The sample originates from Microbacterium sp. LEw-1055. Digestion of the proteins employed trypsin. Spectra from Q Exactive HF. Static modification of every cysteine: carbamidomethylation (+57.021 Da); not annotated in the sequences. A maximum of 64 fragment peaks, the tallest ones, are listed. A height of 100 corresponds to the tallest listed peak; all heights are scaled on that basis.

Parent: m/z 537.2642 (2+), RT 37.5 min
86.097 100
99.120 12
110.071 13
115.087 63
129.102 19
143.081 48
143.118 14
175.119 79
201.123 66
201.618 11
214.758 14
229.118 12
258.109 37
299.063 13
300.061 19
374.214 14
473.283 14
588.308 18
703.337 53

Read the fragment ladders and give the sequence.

The precursor ion (m/z 537.2642, charge 2+) has a neutral mass of 1072.514 Da.

The y ladder begins at 19.018 (water plus a proton) and is read from the C-terminus:
y1 175.119: +156.101 = R
y3 374.214: +199.095 = a gap, perhaps A + Q
y4 473.283: +99.069 = V
y5 588.308: +115.025 = D
y6 703.337: +115.029 = D
MH+ minus the last y ion: 370.18 = a stretch of undetermined residues

b-ion series, N-terminus onward, starting at 1.007 (a proton):
b2 143.081: +142.074 = a gap consistent with A + A
b3 258.109: +115.028 = D

Between the cleavages of b 258.109 and y 703.337, by the precursor mass: 113.08 = L/I

What the steps support is (142.074 Da)DLDDV(199.095 Da)R; they leave the rest open. L is written for L/I.

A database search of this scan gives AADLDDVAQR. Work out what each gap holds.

AA weighs 142.074, for the gap of 142.074.
AQ weighs 199.096, for the gap of 199.095.
Peptide mass: 1072.515 Da (calculated).

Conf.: 99%
Fragment annotation:
86.097  immonium L/I
115.087  a2
143.081  b2
175.119  y1
201.123  internal DL-CO
229.118  internal DL
258.109  b3
374.214  y3
473.283  y4
588.308  y5
703.337  y6